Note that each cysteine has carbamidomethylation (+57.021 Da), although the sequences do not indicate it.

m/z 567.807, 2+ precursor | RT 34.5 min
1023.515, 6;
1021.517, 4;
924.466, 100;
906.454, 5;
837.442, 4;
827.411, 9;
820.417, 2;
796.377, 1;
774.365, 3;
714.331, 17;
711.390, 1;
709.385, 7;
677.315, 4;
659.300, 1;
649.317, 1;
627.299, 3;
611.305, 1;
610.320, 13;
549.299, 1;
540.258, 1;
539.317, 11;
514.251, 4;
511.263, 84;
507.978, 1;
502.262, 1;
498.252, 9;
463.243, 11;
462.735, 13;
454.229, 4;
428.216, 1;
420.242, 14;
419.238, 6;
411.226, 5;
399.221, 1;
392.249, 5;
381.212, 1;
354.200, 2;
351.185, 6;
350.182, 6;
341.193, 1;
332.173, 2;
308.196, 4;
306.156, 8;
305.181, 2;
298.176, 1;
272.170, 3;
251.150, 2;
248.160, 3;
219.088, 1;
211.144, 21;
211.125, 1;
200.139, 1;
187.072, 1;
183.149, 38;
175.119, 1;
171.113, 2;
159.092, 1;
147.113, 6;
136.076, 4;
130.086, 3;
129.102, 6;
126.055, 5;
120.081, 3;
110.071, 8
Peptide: LPPLSSEYTK (almost certain, 99%)
Mods: none
Bond coverage: 8 of 9
Peak annotations:
ion	m/z
y1-H2O	129.10
y1-NH3	130.09
Y immonium	136.08
y1	147.11
a2	183.15
b2	211.14
y2	248.16
int. PLS	298.18
b3	308.20
y3	411.23
y8-NH3²⁺	454.23
y8²⁺	462.74
y9-H2O²⁺	502.26
y9²⁺	511.26
int. PLSSE	514.25
int. PPLSSE	611.31
y5	627.30
int. PLSSEY	677.32
y6	714.33
y7	827.41
y8-H2O	906.45
y8	924.47
y9	1021.52

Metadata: The sample under study is from Homo sapiens. The spectra were recorded with HCD fragmentation.